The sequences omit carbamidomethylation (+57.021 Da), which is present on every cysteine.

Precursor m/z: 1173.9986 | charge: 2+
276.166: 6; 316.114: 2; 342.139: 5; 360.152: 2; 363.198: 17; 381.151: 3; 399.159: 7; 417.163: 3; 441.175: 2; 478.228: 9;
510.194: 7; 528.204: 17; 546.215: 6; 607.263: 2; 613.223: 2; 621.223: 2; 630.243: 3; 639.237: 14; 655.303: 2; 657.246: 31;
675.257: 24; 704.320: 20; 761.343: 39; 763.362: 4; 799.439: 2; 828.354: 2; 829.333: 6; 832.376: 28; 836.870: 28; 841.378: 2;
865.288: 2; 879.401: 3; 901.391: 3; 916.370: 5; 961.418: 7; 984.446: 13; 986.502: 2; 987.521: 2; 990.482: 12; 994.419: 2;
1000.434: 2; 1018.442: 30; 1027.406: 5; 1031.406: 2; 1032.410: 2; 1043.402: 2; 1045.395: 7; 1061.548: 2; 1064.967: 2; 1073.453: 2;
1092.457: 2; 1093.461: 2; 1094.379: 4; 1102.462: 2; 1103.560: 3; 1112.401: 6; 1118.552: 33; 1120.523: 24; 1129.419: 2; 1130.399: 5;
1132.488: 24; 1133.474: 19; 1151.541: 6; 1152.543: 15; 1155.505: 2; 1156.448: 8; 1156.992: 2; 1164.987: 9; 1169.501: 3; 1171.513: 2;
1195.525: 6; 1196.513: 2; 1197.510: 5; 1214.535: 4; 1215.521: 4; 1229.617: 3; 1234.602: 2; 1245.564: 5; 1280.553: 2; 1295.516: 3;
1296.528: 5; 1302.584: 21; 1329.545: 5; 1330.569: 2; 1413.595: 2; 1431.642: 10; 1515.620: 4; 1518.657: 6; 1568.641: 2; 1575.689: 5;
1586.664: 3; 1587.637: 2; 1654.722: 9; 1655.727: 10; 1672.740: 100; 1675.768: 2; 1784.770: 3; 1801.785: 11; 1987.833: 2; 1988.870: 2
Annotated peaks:
276.166,y2 +TR
363.198,y3 +S
478.228,y4 +D
607.263,y5 +E
704.320,y6 +P
761.343,y7 +G
832.376,y8 +A
961.418,y9 +E
1018.442,y10 +G
1132.488,y11 +N
1245.564,y12 +L
1302.584,y13 +G
1431.642,y14 +Q[Deamidated]
1518.657,y15 +S
1575.689,y16 +G
1672.740,y17 +P
836.870,y17²⁺
1801.785,y18 +E
901.391,y18²⁺
1987.833,y20 +GE
994.419,y20²⁺
1073.453,y22²⁺ +GT
360.152,b5
546.215,b7 +GE
675.257,b8 +E
829.333,b10 +PG
916.370,b11 +S
1045.395,b12 +Q[Deamidated]
1215.521,b14 +GL
1329.545,b15 +N
1515.620,b17 +GE
1586.664,b18 +A
1000.434,y10-H2O
1654.722,y17-H2O
1655.727,y17-NH3
828.354,y17-NH3²⁺
1784.770,y18-NH3
1064.967,y22-NH3²⁺
1093.461,y23-NH3²⁺
342.139,b5-H2O
399.159,b6-H2O
528.204,b7-H2O
657.246,b8-H2O
1027.406,b12-H2O
1197.510,b14-H2O
1568.641,b18-H2O
1164.987,p-H2O²⁺
316.114,internal GEE
417.163,internal TGEE
Leading candidate: SGGGTGEEPGSQ[Deamidated]GLNGEAGPEDSTR (prob. 99%)
Molecular formula: C91H143N29O44; Monoisotopic mass: 2345.9844 Da; Precursor error: -0.7 ppm; Source protein: Protein phosphatase 1G (PPM1G, O15355); Taxon: Homo sapiens; Neutral mass: 2345.983 Da; Order not shown by the fragments: S1-G3, G4-T5, G6-E7, T24-R25

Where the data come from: The sample originates from Homo sapiens. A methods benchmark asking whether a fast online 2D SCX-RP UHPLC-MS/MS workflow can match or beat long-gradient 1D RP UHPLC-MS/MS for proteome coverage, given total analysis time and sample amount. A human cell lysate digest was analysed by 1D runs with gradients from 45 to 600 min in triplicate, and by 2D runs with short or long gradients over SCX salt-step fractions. The sample: run type: fraction series; material: cell lysate tryptic digest; method: 2D SCX-RP UHPLC-MS/MS, long gradients; fraction: SCX 10 mM salt step. Protease: trypsin. Fragmentation technique: HCD.